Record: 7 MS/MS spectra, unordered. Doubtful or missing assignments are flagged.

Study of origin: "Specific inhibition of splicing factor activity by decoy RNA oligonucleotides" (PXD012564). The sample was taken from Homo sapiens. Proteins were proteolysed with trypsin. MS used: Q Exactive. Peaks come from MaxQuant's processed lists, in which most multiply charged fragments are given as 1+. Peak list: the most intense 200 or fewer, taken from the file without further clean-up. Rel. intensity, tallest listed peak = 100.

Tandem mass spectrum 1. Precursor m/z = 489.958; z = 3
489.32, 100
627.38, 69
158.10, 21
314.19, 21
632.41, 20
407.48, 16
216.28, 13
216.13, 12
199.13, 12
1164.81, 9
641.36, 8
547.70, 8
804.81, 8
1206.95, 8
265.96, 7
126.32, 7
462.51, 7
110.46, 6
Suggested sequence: unknown

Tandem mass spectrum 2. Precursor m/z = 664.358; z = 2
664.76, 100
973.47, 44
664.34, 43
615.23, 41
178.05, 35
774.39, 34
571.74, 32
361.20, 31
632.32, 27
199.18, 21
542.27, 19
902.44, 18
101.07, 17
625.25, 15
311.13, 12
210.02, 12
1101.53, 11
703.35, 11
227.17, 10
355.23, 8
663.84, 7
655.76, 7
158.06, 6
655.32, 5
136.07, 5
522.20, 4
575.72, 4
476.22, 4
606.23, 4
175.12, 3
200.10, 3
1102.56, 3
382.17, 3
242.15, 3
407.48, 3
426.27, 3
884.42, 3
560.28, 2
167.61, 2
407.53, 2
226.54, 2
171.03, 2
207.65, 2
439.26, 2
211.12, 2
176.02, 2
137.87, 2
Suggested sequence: ILAGAQPIEEMR - 0.60
Ion assignments:
  101.07 imm(Q)
  175.12 y1
  199.18 a2
  200.10 int. AGA
  227.17 b2
  242.15 int. LAG
  355.23 b4
  426.27 b5
  542.27 y10-H2O++
  774.39 y6
  884.42 y7-H2O
  902.44 y7
  973.47 y8
  1101.53 y10

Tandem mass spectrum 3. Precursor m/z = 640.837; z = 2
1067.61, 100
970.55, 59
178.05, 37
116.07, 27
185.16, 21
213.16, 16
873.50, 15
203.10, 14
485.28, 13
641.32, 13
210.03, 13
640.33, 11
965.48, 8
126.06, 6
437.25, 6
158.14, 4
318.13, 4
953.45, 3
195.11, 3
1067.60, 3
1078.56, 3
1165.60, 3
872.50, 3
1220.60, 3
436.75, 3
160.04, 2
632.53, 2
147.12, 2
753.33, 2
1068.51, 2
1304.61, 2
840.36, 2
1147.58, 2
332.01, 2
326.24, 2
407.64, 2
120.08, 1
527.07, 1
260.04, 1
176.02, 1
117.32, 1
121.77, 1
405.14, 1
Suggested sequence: IVLAGDHMQLSP - 0.75
Ion assignments:
  116.07 y1
  185.16 a2
  203.10 y2
  213.16 b2
  326.24 b3
  965.48 b9
  1068.51 y10
  1078.56 b10
  1147.58 b11-H2O
  1165.60 b11

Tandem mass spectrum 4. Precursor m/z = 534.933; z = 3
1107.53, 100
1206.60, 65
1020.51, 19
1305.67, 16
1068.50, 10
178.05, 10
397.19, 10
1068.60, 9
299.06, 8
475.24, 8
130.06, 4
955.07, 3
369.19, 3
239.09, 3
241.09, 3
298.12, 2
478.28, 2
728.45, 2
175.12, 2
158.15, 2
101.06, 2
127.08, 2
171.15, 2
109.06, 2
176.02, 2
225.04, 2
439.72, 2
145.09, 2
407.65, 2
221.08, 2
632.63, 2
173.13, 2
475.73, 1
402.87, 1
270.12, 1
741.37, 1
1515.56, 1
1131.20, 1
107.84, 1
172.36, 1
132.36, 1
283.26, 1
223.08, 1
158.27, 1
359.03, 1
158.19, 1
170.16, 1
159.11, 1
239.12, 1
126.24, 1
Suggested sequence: no reliable match

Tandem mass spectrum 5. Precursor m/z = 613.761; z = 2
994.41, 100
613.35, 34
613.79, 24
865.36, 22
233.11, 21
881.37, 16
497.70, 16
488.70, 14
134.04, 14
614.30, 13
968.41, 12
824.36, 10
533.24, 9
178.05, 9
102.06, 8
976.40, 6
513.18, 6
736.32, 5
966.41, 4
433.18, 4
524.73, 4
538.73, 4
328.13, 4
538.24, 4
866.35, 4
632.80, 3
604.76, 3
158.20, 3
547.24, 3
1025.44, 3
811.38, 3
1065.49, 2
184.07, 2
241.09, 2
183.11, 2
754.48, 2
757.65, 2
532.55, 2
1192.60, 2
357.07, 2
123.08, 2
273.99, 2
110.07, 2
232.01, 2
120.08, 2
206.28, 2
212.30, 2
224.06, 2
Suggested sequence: GGSGSGPTIEEVD + a sodium ion in place of a proton (+21.982 Da) (site open) - 0.90
Ion assignments:
  102.06 imm(E)
  134.04 y1
  184.07 b3-H2O
  233.11 y2
  241.09 b4-H2O
  328.13 b5-H2O
  513.18 y4
  604.76 precursor-H2O++
  824.36 y7
  865.36 b10
  966.41 a11
  968.41 y9
  976.40 b11-H2O
  994.41 b11
  1025.44 y10

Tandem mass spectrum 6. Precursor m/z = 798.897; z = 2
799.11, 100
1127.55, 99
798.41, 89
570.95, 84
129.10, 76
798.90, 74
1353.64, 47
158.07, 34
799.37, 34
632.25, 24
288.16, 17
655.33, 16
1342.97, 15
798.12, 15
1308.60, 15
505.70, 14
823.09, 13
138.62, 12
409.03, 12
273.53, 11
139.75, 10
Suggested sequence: no reliable match

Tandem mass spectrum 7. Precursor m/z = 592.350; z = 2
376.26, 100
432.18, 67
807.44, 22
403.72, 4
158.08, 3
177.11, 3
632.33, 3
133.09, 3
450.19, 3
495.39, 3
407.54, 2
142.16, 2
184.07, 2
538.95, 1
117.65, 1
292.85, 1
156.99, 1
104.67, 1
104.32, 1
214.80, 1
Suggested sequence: no confident match